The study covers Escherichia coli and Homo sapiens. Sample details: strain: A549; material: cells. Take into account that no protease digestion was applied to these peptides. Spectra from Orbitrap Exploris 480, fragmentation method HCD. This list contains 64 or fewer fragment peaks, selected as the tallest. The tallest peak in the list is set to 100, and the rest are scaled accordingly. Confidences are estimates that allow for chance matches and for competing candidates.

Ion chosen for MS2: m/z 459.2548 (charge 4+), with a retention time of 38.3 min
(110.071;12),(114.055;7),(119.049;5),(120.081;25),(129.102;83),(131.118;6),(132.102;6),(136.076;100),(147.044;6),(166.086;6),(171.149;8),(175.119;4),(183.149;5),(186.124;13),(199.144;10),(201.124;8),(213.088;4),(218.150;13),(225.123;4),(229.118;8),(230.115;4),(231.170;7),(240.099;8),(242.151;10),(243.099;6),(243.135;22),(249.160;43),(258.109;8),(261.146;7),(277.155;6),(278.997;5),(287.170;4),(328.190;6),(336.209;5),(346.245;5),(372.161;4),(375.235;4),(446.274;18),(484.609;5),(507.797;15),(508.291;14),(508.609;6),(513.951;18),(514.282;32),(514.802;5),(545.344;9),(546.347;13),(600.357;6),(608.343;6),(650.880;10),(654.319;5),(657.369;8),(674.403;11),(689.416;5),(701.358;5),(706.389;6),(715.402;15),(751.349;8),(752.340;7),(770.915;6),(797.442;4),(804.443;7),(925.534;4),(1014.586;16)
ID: YLQETGKPLDETLKKA (0.99)
Mods: none; Monoisotopic mass: 1832.9884 Da; Error: +0.9 ppm; Cleavages seen: 9 of 15; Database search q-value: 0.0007; Taxon: Homo sapiens; Order not fixed by the main ion series: Y1-L2, G6-K7, P8-L9, E11-L13, K15-A16
Fragment matches: 136.076 = imm. Y, 201.124 = y2-NH3, 218.150 = y2, 249.160 = a2, 277.155 = b2, 287.170 = int(TGK), 336.209 = y6-H2O 2+, 346.245 = y3, 507.797 = y9 2+, 600.357 = y11 2+, 650.880 = y12 2+, 689.416 = y6, 706.389 = y13-H2O 2+, 715.402 = y13 2+, 770.915 = y14-NH3 2+, 804.443 = y7, 1014.586 = y9